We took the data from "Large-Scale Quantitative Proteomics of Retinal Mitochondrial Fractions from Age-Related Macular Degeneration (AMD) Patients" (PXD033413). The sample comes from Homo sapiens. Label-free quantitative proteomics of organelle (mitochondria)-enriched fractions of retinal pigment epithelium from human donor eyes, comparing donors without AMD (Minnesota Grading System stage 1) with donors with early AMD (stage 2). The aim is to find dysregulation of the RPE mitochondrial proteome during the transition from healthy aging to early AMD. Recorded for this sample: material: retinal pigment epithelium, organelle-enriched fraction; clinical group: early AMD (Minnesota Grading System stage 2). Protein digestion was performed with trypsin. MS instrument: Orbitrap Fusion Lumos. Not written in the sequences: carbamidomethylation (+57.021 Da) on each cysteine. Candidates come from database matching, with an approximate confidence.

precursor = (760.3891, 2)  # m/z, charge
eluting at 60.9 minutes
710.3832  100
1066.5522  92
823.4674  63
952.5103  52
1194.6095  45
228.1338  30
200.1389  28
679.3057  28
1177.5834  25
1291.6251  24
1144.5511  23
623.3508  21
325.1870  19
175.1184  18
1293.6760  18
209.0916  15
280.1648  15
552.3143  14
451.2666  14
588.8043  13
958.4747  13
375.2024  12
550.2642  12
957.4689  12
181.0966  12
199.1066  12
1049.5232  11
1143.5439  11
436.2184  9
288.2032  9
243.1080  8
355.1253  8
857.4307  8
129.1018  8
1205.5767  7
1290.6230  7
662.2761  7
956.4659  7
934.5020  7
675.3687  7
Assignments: y1 +R 175.1184, y2 +I 288.2032, y3 +Y 451.2666, y4 +T 552.3143, y5 +A 623.3508, y6 +S 710.3832, y7 +I 823.4674, y8 +E 952.5103, y9 +N 1066.5522, y10 +Q 1194.6095, y11 +V 1293.6760, y8-H2O 934.5020, y9-NH3 1049.5232, y10-NH3 1177.5834, y10-H2O++ 588.8043, b2-H2O 209.0916, b4-H2O 436.2184, b5-H2O 550.2642, b6-H2O 679.3057, a2 199.1066, internal VQ-CO 200.1389, internal VQ 228.1338, internal QN 243.1080, internal PVQ 325.1870
Possible identities:
- EPVQNEISATYIR (confidence 99%)
Error: -2.7 ppm
Bond coverage: 11 of 12
Source protein: Nicotinamide/nicotinic acid mononucleotide adenylyltransferase 3 (NMNAT3, Q96T66)
Order not fixed by the main ion series: E1-P2